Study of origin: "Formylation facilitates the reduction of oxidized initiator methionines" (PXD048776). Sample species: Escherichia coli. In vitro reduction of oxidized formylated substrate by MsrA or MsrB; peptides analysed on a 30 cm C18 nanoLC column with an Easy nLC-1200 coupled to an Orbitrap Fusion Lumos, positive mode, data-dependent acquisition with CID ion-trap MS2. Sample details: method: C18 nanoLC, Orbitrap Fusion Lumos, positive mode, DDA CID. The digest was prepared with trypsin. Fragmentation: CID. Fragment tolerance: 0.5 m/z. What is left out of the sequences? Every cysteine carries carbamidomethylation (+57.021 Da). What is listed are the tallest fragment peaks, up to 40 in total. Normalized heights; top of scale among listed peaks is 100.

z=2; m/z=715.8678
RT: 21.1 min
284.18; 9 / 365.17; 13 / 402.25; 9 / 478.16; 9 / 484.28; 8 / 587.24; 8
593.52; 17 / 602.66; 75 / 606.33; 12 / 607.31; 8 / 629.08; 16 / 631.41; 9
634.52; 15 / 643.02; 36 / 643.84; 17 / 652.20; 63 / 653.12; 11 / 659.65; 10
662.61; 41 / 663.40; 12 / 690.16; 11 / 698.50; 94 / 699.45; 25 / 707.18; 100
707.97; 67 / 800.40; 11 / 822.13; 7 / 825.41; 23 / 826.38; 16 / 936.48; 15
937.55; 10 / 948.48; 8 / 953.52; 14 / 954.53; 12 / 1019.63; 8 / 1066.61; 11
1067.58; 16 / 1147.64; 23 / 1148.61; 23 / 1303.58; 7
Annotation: y_2 +HK = 284.18, y_4 +AE = 484.28, y_5 +F = 631.41, y_7 +GH = 825.41, y_8 +Q = 953.52, y_9 +L = 1066.61, y_10^2 +H = 602.66, y_11^2 +N = 659.65, b_3 +INH = 365.17, b_5 +LQ = 606.33, b_6 +G = 663.40, b_7 +H = 800.40, b_10 +FAE = 1147.64, b_11^2 +H = 643.02, y_8-17 = 936.48, y_10-18^2 = 593.52, precursor-18^2 = 707.18, y_8-17 iso1 = 937.55
Top hit: INHLQGHFAEHK
Estimated probability: 0.99
Chemical formula: C64H95N21O17
Monoisotopic mass: 1429.7215 Da
Backbone bonds with an ion: 10 of 11
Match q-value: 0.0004
Protein: Small ribosomal subunit protein uS15 (rpsO, Q8X9M2)
Position in protein: 36-47
Neutral mass: 1429.721 Da
Termini: one end was not made by the enzyme
Stretches of unproven order: A9-E10